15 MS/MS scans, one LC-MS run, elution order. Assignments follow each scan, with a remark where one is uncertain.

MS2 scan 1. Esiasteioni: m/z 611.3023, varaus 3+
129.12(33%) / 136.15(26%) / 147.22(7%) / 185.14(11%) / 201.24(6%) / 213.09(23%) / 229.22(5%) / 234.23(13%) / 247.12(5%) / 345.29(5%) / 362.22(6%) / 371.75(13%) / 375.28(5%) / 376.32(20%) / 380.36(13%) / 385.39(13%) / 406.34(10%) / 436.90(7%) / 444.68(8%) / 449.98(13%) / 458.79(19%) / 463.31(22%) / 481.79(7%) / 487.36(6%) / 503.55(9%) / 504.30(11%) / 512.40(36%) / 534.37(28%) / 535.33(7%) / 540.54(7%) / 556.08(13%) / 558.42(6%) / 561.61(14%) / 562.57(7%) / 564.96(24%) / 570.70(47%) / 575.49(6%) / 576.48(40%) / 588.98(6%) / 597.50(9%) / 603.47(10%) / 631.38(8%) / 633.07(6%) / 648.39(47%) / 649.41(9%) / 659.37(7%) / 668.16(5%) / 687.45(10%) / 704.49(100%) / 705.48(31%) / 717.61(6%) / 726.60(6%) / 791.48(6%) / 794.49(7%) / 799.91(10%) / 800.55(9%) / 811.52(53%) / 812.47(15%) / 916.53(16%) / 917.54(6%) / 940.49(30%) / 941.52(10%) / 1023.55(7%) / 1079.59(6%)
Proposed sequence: no confident match

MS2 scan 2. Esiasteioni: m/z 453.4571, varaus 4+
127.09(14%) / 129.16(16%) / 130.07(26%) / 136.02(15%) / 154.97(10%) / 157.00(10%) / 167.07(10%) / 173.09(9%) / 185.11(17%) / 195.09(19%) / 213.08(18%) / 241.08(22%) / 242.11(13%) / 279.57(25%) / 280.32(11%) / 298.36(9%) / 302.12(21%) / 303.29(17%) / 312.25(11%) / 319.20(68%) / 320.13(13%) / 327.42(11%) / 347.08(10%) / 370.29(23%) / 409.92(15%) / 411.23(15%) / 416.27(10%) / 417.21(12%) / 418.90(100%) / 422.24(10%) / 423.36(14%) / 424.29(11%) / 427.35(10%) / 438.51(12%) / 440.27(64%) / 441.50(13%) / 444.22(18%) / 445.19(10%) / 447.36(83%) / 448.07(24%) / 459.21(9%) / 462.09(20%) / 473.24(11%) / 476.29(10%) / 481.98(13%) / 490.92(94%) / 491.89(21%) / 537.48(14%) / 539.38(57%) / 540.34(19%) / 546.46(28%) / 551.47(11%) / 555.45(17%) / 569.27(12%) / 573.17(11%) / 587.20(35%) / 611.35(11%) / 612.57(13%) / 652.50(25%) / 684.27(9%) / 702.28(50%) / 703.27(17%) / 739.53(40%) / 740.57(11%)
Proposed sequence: unknown

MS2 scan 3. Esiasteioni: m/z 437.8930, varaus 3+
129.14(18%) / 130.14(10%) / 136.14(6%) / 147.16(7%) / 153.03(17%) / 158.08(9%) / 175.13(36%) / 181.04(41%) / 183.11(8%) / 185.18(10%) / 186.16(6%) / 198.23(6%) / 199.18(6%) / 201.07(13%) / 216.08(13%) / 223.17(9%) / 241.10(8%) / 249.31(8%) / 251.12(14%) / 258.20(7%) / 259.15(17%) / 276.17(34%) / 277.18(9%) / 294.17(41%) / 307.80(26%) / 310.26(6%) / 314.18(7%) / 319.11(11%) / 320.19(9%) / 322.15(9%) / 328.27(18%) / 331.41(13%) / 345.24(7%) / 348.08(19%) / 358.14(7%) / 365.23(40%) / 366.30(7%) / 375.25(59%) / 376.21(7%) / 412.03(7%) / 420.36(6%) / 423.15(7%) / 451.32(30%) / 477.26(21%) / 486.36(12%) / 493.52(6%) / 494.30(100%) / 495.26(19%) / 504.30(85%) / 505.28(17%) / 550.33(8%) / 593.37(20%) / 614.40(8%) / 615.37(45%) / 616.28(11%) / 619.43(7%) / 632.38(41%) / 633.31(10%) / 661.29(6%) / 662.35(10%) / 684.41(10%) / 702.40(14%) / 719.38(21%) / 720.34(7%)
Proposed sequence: [Carbamyl]-HIAEVSQEVTR (0.85)
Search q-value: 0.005 | Protein: Syntaxin-binding protein 1 (Stxbp1, O08599) | Species: Mus musculus | Residues the ladder does not order: none
Fragment annotation: 153.03 a(1); 158.08 y(1)-NH3; 175.13 y(1); 181.04 b(1); 183.11 b(3)^2; 258.20 y(2)-H2O; 259.15 y(2)-NH3; 276.17 y(2); 294.17 b(2); 365.23 b(3); 366.30 b(3) 13C; 375.25 y(3); 376.21 y(3) 13C; 494.30 b(4); 495.26 b(4) 13C; 504.30 y(4); 505.28 y(4) 13C; 593.37 b(5); 632.38 y(5); 633.31 y(5) 13C; 662.35 b(6)-H2O; 702.40 y(6)-NH3; 719.38 y(6); 720.34 y(6) 13C

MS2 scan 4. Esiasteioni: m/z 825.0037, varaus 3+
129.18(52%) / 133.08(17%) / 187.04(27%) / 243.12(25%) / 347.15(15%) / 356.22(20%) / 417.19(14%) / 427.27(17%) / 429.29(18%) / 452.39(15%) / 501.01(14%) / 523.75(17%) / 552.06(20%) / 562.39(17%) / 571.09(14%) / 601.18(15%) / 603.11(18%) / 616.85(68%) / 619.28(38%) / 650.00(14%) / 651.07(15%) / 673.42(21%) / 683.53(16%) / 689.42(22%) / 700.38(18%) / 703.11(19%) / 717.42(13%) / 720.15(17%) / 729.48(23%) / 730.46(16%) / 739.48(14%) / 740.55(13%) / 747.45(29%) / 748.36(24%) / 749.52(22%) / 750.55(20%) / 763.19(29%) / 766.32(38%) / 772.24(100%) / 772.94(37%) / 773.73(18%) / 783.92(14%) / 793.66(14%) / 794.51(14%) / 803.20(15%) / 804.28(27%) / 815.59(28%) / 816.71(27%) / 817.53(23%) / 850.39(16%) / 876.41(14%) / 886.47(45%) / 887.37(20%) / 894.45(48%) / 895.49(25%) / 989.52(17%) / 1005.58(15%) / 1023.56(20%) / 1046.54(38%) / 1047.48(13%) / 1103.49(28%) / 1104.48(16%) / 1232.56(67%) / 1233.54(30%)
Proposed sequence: GGGVHYEDAC[Carbamidomethyl]GELE[Carbamidomethyl]FGDDETMK (0.15); or GGGVHYEDAC[Carbamidomethyl]GELEFGDDETM[Carbamidomethyl]K (0.10)
Positional isomers that this scan does not fully resolve.
Fragment annotation under the best match: 129.18 y(1)-H2O; 523.75 b(10)^2; 616.85 b(12)^2; 673.42 b(13)^2; 700.38 b(7); 766.32 b(14)^2; 794.51 y(13)^2; 886.47 b(9); 1046.54 b(10); 1047.48 b(10) 13C; 1103.49 b(11); 1104.48 b(11) 13C; 1232.56 b(12); 1233.54 b(12) 13C

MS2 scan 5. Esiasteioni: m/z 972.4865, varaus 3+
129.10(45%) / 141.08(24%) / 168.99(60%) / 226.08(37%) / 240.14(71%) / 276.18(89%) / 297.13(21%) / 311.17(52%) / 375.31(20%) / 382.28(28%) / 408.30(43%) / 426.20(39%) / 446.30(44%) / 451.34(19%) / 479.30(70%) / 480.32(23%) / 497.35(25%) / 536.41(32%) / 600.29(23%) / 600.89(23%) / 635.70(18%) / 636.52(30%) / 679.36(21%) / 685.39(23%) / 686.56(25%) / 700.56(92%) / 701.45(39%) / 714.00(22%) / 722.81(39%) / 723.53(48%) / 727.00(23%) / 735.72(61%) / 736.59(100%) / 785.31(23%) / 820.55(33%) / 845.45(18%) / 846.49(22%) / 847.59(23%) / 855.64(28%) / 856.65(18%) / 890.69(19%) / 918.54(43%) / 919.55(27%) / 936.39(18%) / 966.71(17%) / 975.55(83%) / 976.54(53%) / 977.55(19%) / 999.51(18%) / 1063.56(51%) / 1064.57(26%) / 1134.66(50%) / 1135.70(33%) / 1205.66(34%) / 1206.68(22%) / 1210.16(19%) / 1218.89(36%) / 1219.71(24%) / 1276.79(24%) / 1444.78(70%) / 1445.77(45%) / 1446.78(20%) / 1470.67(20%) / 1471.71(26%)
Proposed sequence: APAPAAPAAAEPQAE[Carbamidomethyl]APAAAASSEQSVAVKE (0.15); or APAPAAPAAAE[Carbamidomethyl]PQAEAPAAAASSEQSVAVKE (0.15)
Positional isomers that this scan does not fully resolve.
Fragment annotation under the best match: 141.08 a(2); 240.14 b(3); 276.18 y(2); 375.31 y(3); 408.30 b(5); 446.30 y(4); 451.34 a(6); 479.30 b(6); 480.32 b(6) 13C; 714.00 y(15)-H2O^2; 722.81 y(15)^2; 736.59 b(16)^2; 785.31 b(17)^2; 820.55 b(18)^2; 918.54 b(11); 919.55 b(11) 13C; 966.71 precursor-H2O^3; 976.54 y(9); 977.55 y(9) 13C; 999.51 y(20)^2; 1063.56 y(10); 1064.57 y(10) 13C; 1134.66 y(11); 1135.70 y(11) 13C; 1205.66 y(12); 1206.68 y(12) 13C; 1210.16 y(25)-H2O^2; 1218.89 y(25)^2; 1276.79 y(13); 1444.78 y(15); 1445.77 y(15) 13C; 1471.71 b(16)

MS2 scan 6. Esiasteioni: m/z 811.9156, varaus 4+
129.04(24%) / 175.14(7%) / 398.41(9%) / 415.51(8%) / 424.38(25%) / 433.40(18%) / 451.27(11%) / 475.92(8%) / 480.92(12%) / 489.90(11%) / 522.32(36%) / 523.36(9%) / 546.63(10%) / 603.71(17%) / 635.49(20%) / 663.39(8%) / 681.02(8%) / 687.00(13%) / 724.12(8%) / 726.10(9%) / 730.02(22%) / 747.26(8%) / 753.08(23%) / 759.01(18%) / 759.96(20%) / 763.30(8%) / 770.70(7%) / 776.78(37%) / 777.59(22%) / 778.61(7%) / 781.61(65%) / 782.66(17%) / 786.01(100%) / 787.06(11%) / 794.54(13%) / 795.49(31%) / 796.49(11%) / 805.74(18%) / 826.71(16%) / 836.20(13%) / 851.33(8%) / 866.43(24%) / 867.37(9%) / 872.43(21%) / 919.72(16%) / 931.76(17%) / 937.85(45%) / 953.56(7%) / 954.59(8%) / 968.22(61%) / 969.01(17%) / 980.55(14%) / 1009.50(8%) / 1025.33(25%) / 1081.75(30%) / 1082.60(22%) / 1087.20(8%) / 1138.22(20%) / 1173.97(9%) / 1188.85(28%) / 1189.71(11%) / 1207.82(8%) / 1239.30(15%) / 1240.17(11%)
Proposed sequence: NSKPVHTTILNPHIHLM[Carbamidomethyl]GDESAC[Carbamidomethyl]IAYIR (0.25); or NSKPVHTTILNPHIH[Carbamidomethyl]LMGDESAC[Carbamidomethyl]IAYIR (0.20); or NSKPVHTTILNPH[Carbamidomethyl]IHLMGDESAC[Carbamidomethyl]IAYIR (0.15); or NSKPVHTTILNPHIHLMGD[Carbamidomethyl]ESAC[Carbamidomethyl]IAYIR (0.05)
Positional isomers that this scan does not fully resolve.
Fragment annotation under the best match: 175.14 y(1); 398.41 y(6)^2; 433.40 b(8)^2 or y(3)-H2O; 451.27 y(3); 489.90 b(9)^2; 522.32 y(4); 523.36 y(4) 13C; 546.63 b(10)^2; 635.49 y(5); 663.39 b(6); 681.02 y(17)^3; 776.78 b(14)^2; 795.49 y(6); 796.49 y(6) 13C; 866.43 y(7); 867.37 y(7) 13C; 953.56 y(8); 1082.60 y(9)

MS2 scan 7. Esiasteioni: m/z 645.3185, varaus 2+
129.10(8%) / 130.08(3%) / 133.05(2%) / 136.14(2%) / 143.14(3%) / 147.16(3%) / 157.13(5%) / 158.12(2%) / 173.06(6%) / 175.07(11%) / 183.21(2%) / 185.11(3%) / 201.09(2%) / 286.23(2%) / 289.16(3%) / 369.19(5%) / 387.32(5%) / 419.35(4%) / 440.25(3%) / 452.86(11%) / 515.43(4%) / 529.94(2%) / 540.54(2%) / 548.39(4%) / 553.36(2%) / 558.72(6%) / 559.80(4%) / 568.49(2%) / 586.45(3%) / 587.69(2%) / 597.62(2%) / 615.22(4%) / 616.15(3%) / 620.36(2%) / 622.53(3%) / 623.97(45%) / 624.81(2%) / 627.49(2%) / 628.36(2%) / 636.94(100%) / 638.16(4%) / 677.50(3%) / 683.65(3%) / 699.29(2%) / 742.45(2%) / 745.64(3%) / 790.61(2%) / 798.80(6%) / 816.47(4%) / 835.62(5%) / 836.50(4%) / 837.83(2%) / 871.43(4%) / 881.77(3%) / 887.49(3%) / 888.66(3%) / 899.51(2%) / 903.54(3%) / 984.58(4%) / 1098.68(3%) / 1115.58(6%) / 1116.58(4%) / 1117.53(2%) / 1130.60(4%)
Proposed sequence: [Carbamyl]-VNEAREELMR (0.85)
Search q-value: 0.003 | Residues the ladder does not order: N2-E3, A4-R5
Fragment annotation: 143.14 b(1); 157.13 y(1)-H2O; 175.07 y(1); 289.16 y(2)-NH3; 369.19 b(3)-NH3; 419.35 y(3); 440.25 b(4)-NH3; 452.86 y(7)^2; 548.39 y(4); 677.50 y(5); 742.45 b(6); 816.47 y(6)-NH3; 871.43 b(7); 887.49 y(7)-NH3; 984.58 b(8); 1115.58 b(9); 1116.58 b(9) 13C; 1130.60 y(9)-NH3

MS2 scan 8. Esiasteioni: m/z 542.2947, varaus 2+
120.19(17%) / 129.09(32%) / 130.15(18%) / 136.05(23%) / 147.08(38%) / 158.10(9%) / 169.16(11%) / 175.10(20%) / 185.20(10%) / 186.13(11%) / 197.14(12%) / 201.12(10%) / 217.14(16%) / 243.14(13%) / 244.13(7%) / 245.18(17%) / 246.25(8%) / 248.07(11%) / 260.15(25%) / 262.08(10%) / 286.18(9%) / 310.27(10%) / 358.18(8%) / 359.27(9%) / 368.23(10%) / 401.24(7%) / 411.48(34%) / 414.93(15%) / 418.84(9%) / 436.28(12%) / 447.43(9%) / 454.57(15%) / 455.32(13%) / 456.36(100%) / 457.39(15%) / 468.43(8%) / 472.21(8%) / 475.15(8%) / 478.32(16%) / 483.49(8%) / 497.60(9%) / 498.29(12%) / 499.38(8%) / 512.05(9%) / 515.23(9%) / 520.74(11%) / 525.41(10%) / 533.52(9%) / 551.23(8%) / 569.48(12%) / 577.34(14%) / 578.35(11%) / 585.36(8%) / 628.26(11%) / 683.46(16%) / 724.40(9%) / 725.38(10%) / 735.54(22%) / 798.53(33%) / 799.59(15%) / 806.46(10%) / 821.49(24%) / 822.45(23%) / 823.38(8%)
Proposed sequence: [Carbamyl]-GGQDNIPVLK (0.85)
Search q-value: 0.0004 | Protein: Sodium/potassium-transporting ATPase subunit alpha-3 (Atp1a3, Q6PIC6) | Species: Mus musculus | Residues the ladder does not order: G1-G2
Fragment annotation: 129.09 y(1)-H2O; 147.08 y(1); 158.10 b(2); 260.15 y(2); 286.18 b(3); 359.27 y(3); 401.24 b(4); 456.36 y(4); 457.39 y(4) 13C; 515.23 b(5); 533.52 precursor-H2O^2; 569.48 y(5); 628.26 b(6); 683.46 y(6); 725.38 b(7); 798.53 y(7); 799.59 y(7) 13C; 806.46 b(8)-H2O

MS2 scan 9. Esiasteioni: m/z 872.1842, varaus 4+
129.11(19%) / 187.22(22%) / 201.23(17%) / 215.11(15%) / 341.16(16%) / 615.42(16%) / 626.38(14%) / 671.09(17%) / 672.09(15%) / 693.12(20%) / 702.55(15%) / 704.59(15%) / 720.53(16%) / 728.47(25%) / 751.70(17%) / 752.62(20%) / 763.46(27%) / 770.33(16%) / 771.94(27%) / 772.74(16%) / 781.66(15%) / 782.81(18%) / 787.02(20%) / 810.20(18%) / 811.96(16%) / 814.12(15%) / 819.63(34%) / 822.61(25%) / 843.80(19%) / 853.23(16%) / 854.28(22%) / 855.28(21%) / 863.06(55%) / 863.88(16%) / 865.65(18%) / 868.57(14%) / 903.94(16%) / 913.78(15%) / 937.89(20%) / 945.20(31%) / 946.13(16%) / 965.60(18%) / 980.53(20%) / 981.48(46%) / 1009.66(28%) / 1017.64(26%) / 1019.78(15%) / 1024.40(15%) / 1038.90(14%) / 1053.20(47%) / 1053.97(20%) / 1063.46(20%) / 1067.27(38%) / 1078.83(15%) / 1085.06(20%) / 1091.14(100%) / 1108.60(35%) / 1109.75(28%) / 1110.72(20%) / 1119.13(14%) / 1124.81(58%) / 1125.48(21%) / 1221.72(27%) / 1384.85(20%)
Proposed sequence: ITAEEAISHEWISGNAASDKNIKDGVC[Carbamidomethyl]AQIEK at M+1 (0.98)
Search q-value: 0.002 | Protein: CaM kinase-like vesicle-associated protein (Camkv, Q3UHL1) | Species: Mus musculus | Residues the ladder does not order: E5-A6, S8-I12, G14-A17, S18-K20, N21-K32
Fragment annotation: 129.11 y(1)-H2O; 187.22 a(2); 215.11 b(2); 615.42 b(6); 702.55 y(20)^3; 704.59 b(20)^3; 728.47 b(7); 853.23 y(15)^2; 981.48 y(18)^2 or y(27)^3; 1009.66 y(19)^2; 1024.40 y(28)^3; 1053.20 y(20)^2; 1063.46 b(10)-H2O; 1067.27 y(29)^3; 1091.14 y(30)^3; 1124.81 y(31)^3

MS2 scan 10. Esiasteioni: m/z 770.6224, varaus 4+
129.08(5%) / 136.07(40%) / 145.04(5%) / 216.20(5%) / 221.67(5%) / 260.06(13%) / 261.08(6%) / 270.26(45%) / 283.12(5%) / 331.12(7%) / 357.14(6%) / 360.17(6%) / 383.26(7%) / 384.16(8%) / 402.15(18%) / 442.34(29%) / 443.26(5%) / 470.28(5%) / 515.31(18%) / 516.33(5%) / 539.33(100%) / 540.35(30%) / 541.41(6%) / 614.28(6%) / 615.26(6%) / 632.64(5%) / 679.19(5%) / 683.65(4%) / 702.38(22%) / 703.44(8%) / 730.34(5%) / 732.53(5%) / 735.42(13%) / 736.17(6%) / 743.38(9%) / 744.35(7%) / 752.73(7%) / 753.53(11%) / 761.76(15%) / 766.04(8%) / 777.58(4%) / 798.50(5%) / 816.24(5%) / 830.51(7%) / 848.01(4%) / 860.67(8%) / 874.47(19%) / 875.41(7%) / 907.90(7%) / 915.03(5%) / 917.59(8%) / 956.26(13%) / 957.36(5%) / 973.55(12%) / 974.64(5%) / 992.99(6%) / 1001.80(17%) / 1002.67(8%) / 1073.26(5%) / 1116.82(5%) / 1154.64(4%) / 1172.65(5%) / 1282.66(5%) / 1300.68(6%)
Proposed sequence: no confident match

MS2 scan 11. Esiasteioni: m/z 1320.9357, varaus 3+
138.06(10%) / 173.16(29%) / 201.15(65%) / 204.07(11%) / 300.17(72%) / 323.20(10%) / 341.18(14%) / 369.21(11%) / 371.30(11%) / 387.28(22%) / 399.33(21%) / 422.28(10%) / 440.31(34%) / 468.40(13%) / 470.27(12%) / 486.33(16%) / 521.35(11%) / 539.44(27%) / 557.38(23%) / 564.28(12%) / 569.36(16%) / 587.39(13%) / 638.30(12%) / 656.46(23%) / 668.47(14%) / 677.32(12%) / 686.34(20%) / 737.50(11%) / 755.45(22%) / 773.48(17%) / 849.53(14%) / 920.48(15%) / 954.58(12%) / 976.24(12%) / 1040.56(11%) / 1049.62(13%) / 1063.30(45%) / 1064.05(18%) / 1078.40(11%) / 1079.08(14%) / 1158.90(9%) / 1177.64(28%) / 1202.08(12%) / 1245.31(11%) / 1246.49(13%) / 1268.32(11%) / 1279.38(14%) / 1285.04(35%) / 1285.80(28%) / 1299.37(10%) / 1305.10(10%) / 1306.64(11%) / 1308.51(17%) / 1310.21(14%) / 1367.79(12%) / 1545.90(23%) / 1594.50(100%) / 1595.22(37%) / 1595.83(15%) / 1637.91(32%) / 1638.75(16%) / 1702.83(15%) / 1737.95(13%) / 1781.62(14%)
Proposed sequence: TVVVSAESPPQMDESSC[Carbamidomethyl]PSHQTWLEGAEATALAC[Carbamidomethyl]SAR at M+1 (0.85)
Protein: Intercellular adhesion molecule 5 (Icam5, Q60625) | Species: Mus musculus | Residues the ladder does not order: T1-V2, P10-M12, E14-S15, S16-L24, G26-A27, T30-A31, A33-R37
Fragment annotation: 173.16 a(2); 201.15 b(2); 300.17 b(3); 371.30 a(4); 399.33 b(4); 468.40 b(5)-H2O; 486.33 b(5); 557.38 b(6); 564.28 y(5); 668.47 b(7)-H2O; 677.32 y(6); 686.34 b(7); 755.45 b(8)-H2O; 773.48 b(8); 849.53 y(8); 920.48 y(9); 1049.62 y(10); 1063.30 y(29)^3 or b(20)^2; 1158.90 y(21)^2 or y(32)^3; 1177.64 y(12); 1202.08 y(22)^2; 1306.64 y(13); 1310.21 y(24)^2; 1367.79 y(25)^2; 1545.90 y(28)^2; 1594.50 y(29)^2; 1637.91 y(30)^2; 1737.95 y(32)^2; 1781.62 y(33)^2

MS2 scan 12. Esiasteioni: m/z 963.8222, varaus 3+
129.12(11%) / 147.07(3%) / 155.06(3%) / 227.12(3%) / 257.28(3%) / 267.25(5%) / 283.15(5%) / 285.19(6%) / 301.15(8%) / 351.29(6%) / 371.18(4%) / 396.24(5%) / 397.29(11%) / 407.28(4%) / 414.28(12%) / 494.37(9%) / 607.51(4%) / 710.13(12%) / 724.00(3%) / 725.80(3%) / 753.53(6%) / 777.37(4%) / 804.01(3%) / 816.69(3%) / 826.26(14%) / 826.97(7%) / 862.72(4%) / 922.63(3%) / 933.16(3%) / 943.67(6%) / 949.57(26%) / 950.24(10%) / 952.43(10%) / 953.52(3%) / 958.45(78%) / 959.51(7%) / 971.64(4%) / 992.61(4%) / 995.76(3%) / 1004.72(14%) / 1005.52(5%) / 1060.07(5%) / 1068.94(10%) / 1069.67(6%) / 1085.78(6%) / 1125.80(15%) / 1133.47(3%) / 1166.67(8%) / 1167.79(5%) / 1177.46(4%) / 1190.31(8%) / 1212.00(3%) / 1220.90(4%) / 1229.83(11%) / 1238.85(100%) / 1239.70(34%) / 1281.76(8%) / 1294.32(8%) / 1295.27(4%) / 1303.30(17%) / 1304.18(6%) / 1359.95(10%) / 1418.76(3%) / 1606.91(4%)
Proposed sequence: [Carbamyl]-KIEPELEGSSAVTSHDSSTNGLISFIK (0.80); or K[Carbamyl]IEPELEGSSAVTSHDSSTNGLISFIK (0.10)
Positional isomers that this scan does not fully resolve.
Protein: Glucose-6-phosphate isomerase (Gpi, P06745) | Species: Mus musculus
Fragment annotation under the best match: 129.12 y(1)-H2O; 147.07 y(1); 257.28 a(2); 267.25 b(2)-H2O; 285.19 b(2); 396.24 b(3)-H2O; 397.29 b(3)-NH3; 407.28 y(3); 414.28 b(3); 494.37 y(4); 607.51 y(5); 710.13 y(13)^2; 777.37 y(7); 804.01 y(15)^2; 826.26 y(24)^3; 862.72 b(16)^2; 922.63 b(8)-NH3; 949.57 b(18)^2; 992.61 y(9); 1004.72 y(20)^2; 1060.07 y(21)-H2O^2; 1068.94 y(21)^2; 1125.80 y(22)^2; 1166.67 y(11); 1167.79 y(11) 13C; 1229.83 y(24)-H2O^2; 1238.85 y(24)^2; 1281.76 y(12); 1294.32 y(25)-H2O^2; 1303.30 y(25)^2; 1359.95 y(26)^2; 1418.76 y(13); 1606.91 y(15)

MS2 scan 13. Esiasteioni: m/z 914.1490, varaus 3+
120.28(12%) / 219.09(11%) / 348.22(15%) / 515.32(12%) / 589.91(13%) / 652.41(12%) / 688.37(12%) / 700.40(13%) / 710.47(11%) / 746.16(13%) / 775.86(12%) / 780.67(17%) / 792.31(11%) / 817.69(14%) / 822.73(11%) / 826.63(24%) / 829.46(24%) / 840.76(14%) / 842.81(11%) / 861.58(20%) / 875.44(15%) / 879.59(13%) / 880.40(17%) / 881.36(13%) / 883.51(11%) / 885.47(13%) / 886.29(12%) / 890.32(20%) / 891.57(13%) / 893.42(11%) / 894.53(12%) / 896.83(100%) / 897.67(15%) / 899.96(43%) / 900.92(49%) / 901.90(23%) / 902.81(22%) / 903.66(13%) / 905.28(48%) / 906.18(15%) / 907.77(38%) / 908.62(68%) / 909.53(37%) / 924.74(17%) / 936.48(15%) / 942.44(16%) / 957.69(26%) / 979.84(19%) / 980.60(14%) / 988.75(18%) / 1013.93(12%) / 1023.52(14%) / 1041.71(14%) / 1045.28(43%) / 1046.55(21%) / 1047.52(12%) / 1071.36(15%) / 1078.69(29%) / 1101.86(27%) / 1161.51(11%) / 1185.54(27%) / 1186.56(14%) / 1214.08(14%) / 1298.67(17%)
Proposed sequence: no peptide assigned

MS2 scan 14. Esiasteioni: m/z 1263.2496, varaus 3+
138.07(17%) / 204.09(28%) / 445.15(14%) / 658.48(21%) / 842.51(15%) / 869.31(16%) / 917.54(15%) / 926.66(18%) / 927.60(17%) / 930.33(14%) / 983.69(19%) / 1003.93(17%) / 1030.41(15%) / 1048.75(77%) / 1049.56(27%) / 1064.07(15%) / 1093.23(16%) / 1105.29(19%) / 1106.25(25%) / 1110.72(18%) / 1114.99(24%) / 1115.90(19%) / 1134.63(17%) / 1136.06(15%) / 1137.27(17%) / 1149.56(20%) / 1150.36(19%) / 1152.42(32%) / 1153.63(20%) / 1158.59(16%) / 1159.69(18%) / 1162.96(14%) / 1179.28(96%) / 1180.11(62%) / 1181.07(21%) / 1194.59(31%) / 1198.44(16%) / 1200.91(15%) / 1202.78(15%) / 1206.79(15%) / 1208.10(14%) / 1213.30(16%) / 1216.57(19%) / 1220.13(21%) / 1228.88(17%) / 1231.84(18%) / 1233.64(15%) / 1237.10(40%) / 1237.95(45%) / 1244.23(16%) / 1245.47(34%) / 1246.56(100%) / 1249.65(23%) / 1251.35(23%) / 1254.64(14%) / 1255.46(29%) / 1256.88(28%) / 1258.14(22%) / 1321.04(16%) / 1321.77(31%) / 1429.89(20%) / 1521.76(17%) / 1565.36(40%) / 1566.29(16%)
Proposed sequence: TSQQNVSNASEGSTWNPFDDDNFSKLTAEELLNK at M+1 (0.40); or TSQQNVSNASEGSTWNPFDDDN[Deamidated]FSKLTAEELLNK (0.20); or TSQQNVSNASEGSTWN[Deamidated]PFDDDNFSKLTAEELLNK (0.15)
Fragment annotation under the best match: 445.15 b(4); 658.48 b(6); 917.54 y(8); 926.66 y(16)^2; 930.33 b(9); 1030.41 y(9); 1048.75 y(18)^2; 1114.99 y(30)^3; 1158.59 y(10); 1198.44 y(20)^2 or b(22)^2; 1245.47 y(11); 1256.88 precursor-H2O^3; 1321.04 y(23)^2; 1521.76 y(27)^2 or b(28)^2; 1565.36 y(28)^2

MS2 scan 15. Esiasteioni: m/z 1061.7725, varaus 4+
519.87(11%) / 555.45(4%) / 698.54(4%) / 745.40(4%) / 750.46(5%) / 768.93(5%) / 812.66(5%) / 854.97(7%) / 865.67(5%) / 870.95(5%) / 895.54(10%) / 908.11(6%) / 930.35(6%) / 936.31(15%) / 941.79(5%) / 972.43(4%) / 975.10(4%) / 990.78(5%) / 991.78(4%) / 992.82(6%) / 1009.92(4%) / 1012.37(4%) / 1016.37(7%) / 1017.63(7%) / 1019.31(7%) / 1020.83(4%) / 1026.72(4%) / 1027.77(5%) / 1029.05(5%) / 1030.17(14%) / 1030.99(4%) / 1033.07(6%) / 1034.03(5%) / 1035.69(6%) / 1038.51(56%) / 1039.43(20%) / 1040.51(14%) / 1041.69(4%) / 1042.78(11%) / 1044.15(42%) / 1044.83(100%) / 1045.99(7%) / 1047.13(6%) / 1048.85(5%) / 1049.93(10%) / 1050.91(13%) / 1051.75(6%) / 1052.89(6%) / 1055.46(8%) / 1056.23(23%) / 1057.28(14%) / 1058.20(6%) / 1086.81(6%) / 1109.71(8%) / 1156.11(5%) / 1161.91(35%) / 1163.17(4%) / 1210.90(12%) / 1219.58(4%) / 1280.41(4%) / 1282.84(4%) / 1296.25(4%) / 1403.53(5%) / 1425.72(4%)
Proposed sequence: LEDEGGYFC[Carbamidomethyl]QLYTEDTHHQIATLTVLVAPENPVVEVR at M+1 (0.75)
Fragment annotation: 519.87 y(9)^2; 698.54 y(6); 1030.17 b(17)^2; 1038.51 y(9); 1039.43 y(9) 13C; 1109.71 y(10); 1161.91 y(21)^2

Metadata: Sample: Mus musculus. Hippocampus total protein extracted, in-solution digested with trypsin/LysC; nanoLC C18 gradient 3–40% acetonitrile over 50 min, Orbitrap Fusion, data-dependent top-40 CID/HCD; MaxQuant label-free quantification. The proteins underwent trypsin digestion. The fragmentation method was HCD, and the measurements were made on Orbitrap Fusion ETD. The fragment scans are low resolution (about ±0.5 m/z).